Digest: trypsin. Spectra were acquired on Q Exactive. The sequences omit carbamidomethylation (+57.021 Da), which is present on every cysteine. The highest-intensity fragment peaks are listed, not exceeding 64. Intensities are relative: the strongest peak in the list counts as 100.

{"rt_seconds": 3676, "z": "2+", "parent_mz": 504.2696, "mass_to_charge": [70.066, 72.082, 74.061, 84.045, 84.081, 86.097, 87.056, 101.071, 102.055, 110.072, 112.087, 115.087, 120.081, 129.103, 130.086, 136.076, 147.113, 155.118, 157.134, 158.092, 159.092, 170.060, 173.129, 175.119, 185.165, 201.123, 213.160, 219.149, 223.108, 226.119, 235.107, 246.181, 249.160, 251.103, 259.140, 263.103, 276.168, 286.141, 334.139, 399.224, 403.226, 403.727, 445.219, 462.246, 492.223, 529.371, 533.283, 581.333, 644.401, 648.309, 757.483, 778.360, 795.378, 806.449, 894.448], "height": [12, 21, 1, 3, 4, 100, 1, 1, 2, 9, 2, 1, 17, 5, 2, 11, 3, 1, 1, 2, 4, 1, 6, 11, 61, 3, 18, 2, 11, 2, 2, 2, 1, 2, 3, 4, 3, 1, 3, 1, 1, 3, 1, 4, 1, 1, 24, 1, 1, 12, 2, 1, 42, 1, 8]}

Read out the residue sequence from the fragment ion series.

The precursor's neutral mass is 1006.525 Da, given m/z 504.2696 and charge 2+.

y series, reading in from the C-terminus, initial value water plus a proton (19.018):
y1 175.119: +156.101 = R
y2 276.168: +101.049 = T
y3 462.246: +186.078 = W
y4 533.283: +71.037 = A
y5 648.309: +115.026 = D
y6 795.378: +147.069 = F
y7 894.448: +99.070 = V
MH+ minus the last y ion: 113.08 = L/I

Result: IVFDAWTR, 1006.524 Da (calculated). These steps cannot tell L from I.

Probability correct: 99%
Assigned peaks:
imm. L/I	86.097
a2	185.165
y6	795.378
y4	533.283
imm. V	72.082
b2	213.160
imm. F	120.081
y5	648.309
y1	175.119
y7	894.448
imm. W	159.092
int FD	263.103
y3	462.246
y2-NH3	259.140
int FDA	334.139
y2	276.168
y1-NH3	158.092
int FD-CO	235.107
imm. R-NH3	112.087
y3-NH3	445.219
imm. T	74.061